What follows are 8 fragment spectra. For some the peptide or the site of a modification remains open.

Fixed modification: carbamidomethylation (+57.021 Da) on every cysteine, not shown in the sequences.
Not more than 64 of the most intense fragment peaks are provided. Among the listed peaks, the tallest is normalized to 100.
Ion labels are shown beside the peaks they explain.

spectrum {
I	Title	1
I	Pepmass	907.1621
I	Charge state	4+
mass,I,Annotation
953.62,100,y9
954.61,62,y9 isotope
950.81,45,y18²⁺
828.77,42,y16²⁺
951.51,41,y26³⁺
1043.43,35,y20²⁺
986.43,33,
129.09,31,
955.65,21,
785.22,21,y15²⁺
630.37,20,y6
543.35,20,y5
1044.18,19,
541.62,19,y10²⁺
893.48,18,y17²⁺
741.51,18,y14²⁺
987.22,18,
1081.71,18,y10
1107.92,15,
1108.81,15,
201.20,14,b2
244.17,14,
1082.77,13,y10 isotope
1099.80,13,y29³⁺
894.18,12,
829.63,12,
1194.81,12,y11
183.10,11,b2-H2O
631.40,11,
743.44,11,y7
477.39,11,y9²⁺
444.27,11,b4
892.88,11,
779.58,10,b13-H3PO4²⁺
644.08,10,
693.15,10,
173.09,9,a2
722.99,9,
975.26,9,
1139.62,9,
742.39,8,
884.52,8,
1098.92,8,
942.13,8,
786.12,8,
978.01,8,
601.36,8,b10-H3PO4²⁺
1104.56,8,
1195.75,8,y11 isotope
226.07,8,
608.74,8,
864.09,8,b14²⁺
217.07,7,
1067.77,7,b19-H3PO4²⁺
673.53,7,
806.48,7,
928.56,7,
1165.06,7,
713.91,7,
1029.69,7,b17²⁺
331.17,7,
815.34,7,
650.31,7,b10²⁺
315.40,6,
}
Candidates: {"ISENYS(ph)DKS(ph)DIENADESSSSILKPLISPAAER": "80%", "ISENY(ph)S(ph)DKSDIENADESSSSILKPLISPAAER": "5%", "ISENY(ph)SDKS(ph)DIENADESSSSILKPLISPAAER": "5%"}
The fragments leave the site open.

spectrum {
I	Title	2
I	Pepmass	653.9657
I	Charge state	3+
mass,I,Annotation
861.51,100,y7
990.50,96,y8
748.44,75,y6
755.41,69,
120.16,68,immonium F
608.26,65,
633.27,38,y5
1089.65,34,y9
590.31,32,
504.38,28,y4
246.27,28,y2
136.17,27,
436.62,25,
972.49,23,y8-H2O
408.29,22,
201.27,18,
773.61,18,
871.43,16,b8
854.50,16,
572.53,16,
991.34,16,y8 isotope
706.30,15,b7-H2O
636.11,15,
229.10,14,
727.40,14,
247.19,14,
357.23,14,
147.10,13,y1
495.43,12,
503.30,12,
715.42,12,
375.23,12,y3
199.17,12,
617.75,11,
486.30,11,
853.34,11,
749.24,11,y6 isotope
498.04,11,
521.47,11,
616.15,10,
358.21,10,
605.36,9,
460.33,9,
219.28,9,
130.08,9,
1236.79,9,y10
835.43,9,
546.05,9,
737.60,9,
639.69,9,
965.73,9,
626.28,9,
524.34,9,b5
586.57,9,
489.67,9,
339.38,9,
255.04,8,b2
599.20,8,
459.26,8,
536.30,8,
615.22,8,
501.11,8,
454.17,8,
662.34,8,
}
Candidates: {"SS(ph)PATSLFVELDEEEVK": "60%", "S(ph)SPATSLFVELDEEEVK": "20%", "SSPAT(ph)SLFVELDEEEVK": "5%", "SSPATS(ph)LFVELDEEEVK": "5%"}
The fragments leave the site open.

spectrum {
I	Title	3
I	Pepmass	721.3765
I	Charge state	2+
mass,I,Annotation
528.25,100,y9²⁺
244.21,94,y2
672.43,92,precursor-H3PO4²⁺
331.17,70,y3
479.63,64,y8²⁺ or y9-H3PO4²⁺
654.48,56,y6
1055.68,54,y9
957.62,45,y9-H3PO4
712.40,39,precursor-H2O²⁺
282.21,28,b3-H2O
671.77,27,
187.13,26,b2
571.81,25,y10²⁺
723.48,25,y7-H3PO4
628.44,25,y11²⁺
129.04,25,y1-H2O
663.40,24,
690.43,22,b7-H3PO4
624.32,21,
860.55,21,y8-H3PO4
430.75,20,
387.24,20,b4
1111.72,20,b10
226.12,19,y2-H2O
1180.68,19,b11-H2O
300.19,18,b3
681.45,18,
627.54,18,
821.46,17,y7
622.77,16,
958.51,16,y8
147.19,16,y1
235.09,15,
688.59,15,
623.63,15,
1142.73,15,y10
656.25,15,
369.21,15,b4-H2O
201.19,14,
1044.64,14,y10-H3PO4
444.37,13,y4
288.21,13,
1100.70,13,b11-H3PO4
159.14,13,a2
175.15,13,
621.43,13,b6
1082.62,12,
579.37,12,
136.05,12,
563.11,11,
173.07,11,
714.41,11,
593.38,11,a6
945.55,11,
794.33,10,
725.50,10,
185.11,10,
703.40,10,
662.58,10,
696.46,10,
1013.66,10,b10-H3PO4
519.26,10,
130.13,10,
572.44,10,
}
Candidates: {"VSLSPHS(ph)PLLSPK": "99%"}
Backbone bonds with an ion: 10 of 12

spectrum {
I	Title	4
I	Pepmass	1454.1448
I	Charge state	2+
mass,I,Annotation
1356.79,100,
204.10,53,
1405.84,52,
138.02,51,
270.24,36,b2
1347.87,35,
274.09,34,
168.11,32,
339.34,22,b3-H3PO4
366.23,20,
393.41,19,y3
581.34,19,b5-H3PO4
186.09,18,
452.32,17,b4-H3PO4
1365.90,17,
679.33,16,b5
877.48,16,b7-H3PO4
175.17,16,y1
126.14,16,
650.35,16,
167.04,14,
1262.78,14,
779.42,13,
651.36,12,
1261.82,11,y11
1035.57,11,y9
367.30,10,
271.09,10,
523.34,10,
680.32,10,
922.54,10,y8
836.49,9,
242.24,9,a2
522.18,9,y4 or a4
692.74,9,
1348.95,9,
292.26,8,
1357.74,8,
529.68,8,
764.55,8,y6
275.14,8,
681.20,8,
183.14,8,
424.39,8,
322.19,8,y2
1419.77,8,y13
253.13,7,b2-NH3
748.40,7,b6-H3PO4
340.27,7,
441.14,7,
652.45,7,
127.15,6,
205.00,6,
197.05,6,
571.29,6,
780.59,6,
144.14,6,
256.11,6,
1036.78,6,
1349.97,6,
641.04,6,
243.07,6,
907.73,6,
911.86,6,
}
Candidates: {"RLS(ph)LES(ph)EGAGEGAAASPELSALEEAFR": "75%", "RLS(ph)LESEGAGEGAAAS(ph)PELSALEEAFR": "25%"}
The fragments leave the site open.

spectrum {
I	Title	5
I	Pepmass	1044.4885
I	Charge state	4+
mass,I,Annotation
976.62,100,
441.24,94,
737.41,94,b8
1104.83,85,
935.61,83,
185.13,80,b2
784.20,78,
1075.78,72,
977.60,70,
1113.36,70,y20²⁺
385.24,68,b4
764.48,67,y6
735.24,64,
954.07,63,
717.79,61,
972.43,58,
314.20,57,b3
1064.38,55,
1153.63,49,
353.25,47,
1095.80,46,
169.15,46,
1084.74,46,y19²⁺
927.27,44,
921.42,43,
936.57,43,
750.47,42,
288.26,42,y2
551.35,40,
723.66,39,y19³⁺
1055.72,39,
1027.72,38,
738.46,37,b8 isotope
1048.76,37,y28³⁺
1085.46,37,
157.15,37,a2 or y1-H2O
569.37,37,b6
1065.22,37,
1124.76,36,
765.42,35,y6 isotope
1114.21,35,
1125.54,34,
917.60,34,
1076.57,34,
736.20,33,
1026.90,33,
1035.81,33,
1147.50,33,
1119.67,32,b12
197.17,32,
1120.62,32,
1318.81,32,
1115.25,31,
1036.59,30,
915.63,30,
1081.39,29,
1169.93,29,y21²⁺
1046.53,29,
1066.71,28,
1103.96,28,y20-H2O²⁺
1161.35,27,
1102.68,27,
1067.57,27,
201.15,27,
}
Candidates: {"LAEAPSPAPTPSPT(ph)PVEDLGPQTSTSPGRLS(ph)PDFAEELR": "45%", "LAEAPSPAPTPSPT(ph)PVEDLGPQTSTS(ph)PGRLSPDFAEELR": "15%", "LAEAPSPAPTPS(ph)PTPVEDLGPQTSTSPGRLS(ph)PDFAEELR": "15%"}
The fragments leave the site open.

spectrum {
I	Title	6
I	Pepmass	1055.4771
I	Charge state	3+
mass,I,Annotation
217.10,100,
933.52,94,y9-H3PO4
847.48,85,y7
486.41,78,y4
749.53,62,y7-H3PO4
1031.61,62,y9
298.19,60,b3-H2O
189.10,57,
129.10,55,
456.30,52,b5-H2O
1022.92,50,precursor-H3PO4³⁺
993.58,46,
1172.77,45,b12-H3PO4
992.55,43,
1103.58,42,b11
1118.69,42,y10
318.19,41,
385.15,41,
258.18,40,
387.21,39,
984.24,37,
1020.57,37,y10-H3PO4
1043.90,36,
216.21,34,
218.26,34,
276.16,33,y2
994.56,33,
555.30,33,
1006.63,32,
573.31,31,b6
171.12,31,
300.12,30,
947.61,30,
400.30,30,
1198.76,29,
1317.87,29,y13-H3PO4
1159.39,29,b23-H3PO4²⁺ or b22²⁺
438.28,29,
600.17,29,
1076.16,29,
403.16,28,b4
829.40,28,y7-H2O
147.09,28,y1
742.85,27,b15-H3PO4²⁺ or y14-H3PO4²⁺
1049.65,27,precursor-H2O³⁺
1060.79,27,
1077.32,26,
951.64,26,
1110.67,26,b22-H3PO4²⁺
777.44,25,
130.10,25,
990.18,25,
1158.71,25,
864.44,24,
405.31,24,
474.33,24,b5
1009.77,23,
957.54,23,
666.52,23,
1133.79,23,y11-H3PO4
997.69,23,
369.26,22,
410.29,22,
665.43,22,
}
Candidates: {"DSISAVSSEKVS(ph)PSKS(ph)PSLSPSPPS(ph)PLEK": "65%", "DSISAVSSEKVSPS(ph)KS(ph)PSLSPSPPS(ph)PLEK": "5%", "DSISAVS(ph)SEKVSPSKS(ph)PSLSPSPPS(ph)PLEK": "5%", "DSISAVSS(ph)EKVSPSKS(ph)PSLSPSPPS(ph)PLEK": "5%"}
The fragments leave the site open.

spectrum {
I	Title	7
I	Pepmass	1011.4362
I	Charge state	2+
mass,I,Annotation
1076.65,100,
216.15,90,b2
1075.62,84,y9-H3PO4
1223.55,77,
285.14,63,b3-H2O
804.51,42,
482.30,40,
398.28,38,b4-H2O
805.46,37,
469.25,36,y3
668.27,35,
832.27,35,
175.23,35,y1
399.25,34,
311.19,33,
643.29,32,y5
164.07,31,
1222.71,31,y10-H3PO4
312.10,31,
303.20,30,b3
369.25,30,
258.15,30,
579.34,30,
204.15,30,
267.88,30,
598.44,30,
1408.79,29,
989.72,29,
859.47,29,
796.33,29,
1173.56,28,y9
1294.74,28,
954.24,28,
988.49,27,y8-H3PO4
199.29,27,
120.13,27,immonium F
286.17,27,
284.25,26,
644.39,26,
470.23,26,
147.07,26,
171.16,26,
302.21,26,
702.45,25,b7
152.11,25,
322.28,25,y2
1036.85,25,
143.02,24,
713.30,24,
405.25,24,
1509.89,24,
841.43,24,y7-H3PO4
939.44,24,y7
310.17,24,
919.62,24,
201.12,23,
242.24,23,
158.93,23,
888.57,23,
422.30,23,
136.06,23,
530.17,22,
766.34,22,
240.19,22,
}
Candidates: {"SQSLTNAFSFS(ph)ESSFFR": "70%", "SQSLTNAFSFSESS(ph)FFR": "15%", "SQSLTNAFSFSES(ph)SFFR": "10%"}
The fragments leave the site open.

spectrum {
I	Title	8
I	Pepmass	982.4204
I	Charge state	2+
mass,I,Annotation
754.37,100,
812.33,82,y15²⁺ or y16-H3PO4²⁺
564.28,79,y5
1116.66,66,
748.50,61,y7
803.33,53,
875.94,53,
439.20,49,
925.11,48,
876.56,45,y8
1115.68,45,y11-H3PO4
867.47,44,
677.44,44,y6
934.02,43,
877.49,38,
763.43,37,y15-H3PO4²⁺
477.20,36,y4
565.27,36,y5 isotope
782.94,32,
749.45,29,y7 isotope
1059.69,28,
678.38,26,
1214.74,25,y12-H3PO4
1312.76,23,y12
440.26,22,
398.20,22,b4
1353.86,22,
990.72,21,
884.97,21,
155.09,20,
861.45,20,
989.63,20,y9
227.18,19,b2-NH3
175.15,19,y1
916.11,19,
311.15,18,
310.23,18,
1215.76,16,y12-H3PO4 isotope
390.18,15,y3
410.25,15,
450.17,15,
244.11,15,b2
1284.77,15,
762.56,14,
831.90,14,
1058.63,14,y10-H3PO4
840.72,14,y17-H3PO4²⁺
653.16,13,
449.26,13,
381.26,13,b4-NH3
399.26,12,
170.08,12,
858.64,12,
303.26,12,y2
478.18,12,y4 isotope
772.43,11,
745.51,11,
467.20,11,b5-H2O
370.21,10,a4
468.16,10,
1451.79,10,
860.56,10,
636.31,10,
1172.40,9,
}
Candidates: {"WGPGSS(ph)VGS(ph)LQALSSSQR": "70%", "WGPGS(ph)SVGS(ph)LQALSSSQR": "25%"}
The fragments leave the site open.

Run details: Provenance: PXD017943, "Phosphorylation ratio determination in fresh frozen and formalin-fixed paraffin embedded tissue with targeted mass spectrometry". The sample comes from Homo sapiens. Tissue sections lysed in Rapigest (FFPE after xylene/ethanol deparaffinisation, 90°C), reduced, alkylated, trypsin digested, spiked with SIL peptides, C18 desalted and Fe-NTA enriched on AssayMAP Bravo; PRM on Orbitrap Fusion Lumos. Source instrument: Orbitrap Fusion Lumos. The fragment scans are low resolution (about ±0.5 m/z).